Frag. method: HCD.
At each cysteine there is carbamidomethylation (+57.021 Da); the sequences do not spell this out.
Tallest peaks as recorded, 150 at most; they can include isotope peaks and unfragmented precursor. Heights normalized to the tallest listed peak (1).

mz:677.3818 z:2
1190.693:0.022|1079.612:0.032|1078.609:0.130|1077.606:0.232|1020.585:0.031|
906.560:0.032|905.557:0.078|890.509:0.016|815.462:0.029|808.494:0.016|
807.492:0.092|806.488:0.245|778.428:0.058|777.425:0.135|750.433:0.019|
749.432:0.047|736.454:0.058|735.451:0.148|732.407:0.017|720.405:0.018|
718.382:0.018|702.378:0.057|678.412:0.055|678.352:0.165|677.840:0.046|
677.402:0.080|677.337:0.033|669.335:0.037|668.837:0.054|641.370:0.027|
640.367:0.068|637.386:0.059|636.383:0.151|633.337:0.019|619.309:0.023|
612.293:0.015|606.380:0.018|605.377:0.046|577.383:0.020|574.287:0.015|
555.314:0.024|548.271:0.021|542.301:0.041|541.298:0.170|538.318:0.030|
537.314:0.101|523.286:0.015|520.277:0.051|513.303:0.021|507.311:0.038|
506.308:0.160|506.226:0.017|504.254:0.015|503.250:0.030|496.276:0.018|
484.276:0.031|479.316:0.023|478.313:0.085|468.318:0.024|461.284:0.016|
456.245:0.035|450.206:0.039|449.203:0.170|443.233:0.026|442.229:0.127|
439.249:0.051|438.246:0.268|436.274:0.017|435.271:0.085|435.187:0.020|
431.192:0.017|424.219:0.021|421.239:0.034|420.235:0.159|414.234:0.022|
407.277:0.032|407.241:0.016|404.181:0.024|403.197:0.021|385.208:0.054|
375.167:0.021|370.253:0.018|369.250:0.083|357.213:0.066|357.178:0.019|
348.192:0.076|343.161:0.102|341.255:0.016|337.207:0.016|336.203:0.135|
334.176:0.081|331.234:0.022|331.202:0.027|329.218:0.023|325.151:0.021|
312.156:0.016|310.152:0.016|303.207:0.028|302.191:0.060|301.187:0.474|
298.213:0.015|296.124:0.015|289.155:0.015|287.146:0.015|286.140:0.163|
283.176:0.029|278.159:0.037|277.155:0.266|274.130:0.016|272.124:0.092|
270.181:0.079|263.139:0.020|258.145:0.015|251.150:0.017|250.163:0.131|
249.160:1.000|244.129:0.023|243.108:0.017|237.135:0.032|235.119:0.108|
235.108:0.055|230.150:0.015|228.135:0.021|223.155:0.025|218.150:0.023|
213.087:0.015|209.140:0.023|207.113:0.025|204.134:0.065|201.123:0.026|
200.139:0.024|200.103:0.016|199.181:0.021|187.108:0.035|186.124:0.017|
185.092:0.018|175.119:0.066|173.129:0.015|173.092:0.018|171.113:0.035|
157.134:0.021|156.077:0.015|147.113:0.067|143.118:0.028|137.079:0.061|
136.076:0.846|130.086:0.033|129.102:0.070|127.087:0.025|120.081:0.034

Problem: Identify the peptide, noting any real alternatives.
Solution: YLGDVAVVVHPGK
Reliability: 99%

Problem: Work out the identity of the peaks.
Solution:
- y1, 147.113
- y2, 204.134
- y3, 301.187
- y4, 438.246
- y5, 537.314
- y6, 636.383
- y7, 735.451
- y8, 806.488
- y9, 905.557
- y10, 1020.585
- y11, 1077.606
- y12, 1190.693
- b2, 277.155
- b3, 334.176
- b4, 449.203
- b5, 548.271
- b6, 619.309
- b7, 718.382
- y1-H2O, 129.102
- y1-NH3, 130.086
- y2-H2O, 186.124
- y2-NH3, 187.108
- y3-H2O, 283.176
- y4-H2O, 420.235
- b4-H2O, 431.192
- a2, 249.160
- a5, 520.277
- int(LG-CO), 143.118
- int(LG), 171.113
- int(VH-CO), 209.140
- int(HP), 235.119
- int(VH), 237.135
- int(VAV), 270.181
- int(GDV), 272.124
- int(LGD), 286.140
- int(VVV), 298.213
- int(VVH), 336.203
- int(GDVA), 343.161
- int(VAVV), 369.250
- int(LGDV), 385.208
- int(VVVH), 435.271
- imm Y, 136.076
- imm Y iso1, 137.079
- a2 iso1, 250.163
- b2 iso1, 278.159
- int(LGD) iso1, 287.146
- y3 iso1, 302.191
- int(VVH) iso1, 337.207
- int(VAVV) iso1, 370.253
- y4-H2O iso1, 421.239
- int(VVVH) iso1, 436.274
- y4 iso1, 439.249
- b4 iso1, 450.206
- y5 iso1, 538.318
- y6 iso1, 637.386
- y7 iso1, 736.454
- y8 iso1, 807.492
- y8 iso2, 808.494
- y9 iso1, 906.560
- y11 iso1, 1078.609
- y11 iso2, 1079.612